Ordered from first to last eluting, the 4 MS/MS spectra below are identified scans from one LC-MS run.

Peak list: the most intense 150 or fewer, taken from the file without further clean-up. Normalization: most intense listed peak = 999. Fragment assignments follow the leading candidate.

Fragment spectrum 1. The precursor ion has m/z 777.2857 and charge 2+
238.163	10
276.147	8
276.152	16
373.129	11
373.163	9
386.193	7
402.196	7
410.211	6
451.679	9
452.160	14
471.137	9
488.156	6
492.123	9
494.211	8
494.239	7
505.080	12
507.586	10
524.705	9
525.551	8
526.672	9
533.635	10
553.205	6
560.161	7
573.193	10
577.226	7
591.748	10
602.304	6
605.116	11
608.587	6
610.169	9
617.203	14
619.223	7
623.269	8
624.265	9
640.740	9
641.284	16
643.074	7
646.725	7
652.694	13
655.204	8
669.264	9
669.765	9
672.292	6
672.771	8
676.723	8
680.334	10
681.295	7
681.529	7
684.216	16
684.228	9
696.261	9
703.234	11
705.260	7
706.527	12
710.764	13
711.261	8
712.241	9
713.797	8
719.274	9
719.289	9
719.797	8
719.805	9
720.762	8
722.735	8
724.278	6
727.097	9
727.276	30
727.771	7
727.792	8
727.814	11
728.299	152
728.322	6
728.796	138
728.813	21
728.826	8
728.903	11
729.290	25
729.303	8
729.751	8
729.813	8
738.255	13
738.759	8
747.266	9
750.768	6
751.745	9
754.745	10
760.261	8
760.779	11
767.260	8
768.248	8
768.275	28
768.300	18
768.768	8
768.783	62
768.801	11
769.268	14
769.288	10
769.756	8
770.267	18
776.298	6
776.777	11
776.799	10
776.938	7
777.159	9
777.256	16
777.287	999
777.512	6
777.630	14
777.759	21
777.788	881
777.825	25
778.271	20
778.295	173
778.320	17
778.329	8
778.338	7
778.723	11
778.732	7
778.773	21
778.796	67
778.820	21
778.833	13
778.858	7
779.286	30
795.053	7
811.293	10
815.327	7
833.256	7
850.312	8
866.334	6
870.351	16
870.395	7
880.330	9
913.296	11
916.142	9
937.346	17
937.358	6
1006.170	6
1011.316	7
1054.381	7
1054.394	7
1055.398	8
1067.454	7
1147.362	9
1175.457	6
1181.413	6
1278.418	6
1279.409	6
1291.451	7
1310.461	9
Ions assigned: 641.284 [y5], 870.351 [y7], 640.740 [y10++], 705.260 [y11++], 402.196 [b4], 684.228 [b6], 913.296 [b8], 1278.418 [b11], 623.269 [y5-H2O], 1054.394 [y9-H3PO4], 591.748 [y10-H3PO4++], 696.261 [y11-H2O++], 451.679 [b9-H3PO4++], 573.193 [b10-H2O++], 728.299 [prec-H3PO4++], 768.275 [prec-H2O++], 768.783 [prec-NH3++], 777.287 [prec++], 728.796 [prec-H3PO4++ isotope], 769.288 [prec-NH3++ isotope], 1055.398 [y9-H3PO4 isotope]
Putative peptide: GSEKS(+79.97)DDNSYDEK [highly likely]
Theoretical neutral mass: 1552.5566 Da
Protein match: Serine--tRNA ligase, cytoplasmic (SARS1, P49591)
Order not shown by the fragments: G1-S2, S5-D6, D7-N8, S9-D11, E12-K13

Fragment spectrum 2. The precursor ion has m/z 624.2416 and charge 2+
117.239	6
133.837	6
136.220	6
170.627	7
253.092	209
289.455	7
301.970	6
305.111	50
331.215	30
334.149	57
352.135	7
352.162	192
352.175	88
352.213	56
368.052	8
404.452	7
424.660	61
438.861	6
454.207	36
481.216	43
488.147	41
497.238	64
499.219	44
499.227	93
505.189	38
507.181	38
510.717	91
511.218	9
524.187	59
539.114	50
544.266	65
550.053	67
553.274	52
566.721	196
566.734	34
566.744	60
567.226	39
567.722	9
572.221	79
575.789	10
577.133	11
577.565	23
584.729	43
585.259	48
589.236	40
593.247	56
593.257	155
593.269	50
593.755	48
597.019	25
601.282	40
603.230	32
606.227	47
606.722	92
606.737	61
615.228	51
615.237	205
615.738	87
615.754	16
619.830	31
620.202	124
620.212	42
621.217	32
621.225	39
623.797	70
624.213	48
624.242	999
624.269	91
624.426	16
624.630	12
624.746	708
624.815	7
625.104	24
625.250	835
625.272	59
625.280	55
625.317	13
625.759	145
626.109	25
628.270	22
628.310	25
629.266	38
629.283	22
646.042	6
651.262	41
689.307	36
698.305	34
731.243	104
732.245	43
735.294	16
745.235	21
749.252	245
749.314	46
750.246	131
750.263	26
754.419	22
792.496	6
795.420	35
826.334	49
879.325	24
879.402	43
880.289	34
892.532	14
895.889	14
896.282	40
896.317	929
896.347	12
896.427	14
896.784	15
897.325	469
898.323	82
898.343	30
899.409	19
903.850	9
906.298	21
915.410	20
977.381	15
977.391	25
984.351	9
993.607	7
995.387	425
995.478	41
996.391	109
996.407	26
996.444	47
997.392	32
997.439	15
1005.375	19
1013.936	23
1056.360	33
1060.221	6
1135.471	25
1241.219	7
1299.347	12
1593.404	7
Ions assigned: 505.189 [y3], 620.212 [y4], 749.252 [y5], 896.317 [y6], 995.387 [y7], 566.721 [y8++], 253.092 [b2], 352.162 [b3], 499.227 [b4], 628.270 [b5], 488.147 [y3-NH3], 731.243 [y5-H2O], 977.381 [y7-H2O], 334.149 [b3-H2O], 481.216 [b4-H2O], 615.237 [prec-H2O++], 624.242 [prec++], 567.226 [y8++ isotope], 567.722 [y8++ 2nd isotope], 615.738 [prec-H2O++ isotope], 621.217 [y4 isotope], 732.245 [y5-H2O isotope], 996.391 [y7 isotope], 997.392 [y7 2nd isotope]
Putative peptide: DHVFEDSY(+79.97)R [almost certain]
Theoretical neutral mass: 1246.4656 Da
Protein match: E3 ubiquitin-protein ligase HUWE1 (HUWE1, Q7Z6Z7)
Order not shown by the fragments: S7-R9

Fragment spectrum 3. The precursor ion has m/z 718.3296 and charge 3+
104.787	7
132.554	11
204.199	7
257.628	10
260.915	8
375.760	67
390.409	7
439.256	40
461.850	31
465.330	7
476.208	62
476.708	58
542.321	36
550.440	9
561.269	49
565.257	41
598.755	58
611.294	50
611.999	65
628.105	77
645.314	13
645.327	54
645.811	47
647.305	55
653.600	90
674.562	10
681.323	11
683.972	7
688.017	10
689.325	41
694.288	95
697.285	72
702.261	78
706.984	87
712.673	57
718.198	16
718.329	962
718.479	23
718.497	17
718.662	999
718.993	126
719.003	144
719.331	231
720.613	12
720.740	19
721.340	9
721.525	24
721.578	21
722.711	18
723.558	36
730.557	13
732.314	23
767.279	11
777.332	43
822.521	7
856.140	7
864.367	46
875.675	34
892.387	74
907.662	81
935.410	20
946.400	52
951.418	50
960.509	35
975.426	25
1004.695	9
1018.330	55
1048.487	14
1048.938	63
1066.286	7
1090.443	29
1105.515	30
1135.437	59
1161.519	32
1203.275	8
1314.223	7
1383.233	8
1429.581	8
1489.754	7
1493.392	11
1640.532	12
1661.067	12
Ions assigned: 561.269 [y5], 777.332 [y7], 864.367 [y8], 935.410 [y9], 1048.487 [y10], 1105.515 [y11], 951.418 [b9], 476.208 [b9++], 645.314 [b13++], 975.426 [y19-H2O++], 718.329 [prec+++], 476.708 [b9++ isotope], 718.662 [prec+++ isotope], 718.993 [prec+++ 2nd isotope], 719.003 [prec+++ 2nd isotope], 719.331 [prec+++ 3rd isotope]
Putative peptide: KGTGLGY(+79.97)GHPGLASSEEAEGR [highly likely]
Theoretical neutral mass: 2151.9586 Da
Protein match: RNA-binding protein 6 (RBM6, P78332)
Order not shown by the fragments: K1-H9, S15-E16, E17-R21

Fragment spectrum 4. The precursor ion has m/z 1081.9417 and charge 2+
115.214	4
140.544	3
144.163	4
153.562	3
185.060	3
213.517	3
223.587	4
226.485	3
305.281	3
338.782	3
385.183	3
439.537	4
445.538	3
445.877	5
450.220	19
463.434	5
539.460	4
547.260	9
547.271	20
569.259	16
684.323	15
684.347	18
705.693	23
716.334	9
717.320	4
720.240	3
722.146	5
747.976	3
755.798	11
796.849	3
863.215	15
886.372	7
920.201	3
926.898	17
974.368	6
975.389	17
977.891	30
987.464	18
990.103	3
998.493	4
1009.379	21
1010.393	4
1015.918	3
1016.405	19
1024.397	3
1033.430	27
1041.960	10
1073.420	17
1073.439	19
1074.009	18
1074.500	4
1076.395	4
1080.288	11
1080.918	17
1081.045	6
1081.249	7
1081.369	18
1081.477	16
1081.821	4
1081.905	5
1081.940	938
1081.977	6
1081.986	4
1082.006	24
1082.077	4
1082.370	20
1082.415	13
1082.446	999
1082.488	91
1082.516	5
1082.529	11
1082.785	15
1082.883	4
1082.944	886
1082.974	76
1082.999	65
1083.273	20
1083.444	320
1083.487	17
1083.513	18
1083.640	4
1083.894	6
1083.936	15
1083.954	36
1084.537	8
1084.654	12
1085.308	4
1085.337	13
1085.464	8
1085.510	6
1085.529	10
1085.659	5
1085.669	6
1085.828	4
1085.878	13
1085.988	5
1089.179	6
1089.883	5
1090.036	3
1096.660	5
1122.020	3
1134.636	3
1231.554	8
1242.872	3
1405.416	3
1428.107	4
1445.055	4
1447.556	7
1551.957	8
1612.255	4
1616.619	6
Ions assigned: 450.220 [y4], 547.271 [y5], 684.323 [y6], 987.464 [y9], 1447.556 [y12], 569.259 [b5], 716.334 [b6], 1616.619 [b13], 1015.918 [y17-H2O++], 1016.405 [y17-NH3++], 1073.420 [prec-NH3++], 1081.940 [prec++]
Putative peptide: NPEVEFC(+57.02)GY(+79.97)TTTHPSESK [highly likely]
Theoretical neutral mass: 2161.8664 Da
Protein match: DNA-directed RNA polymerases I and III subunit RPAC2 (POLR1D, P0DPB6)
Order not shown by the fragments: N1-E5, C7-Y9, S15-K18

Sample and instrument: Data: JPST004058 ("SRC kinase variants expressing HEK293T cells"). Origin (species): Homo sapiens. Sample conditions: strain: HEK293T; material: cell lysate; extract: TiO2 phosphopeptide enrichment. Peptides were generated by digestion with trypsin.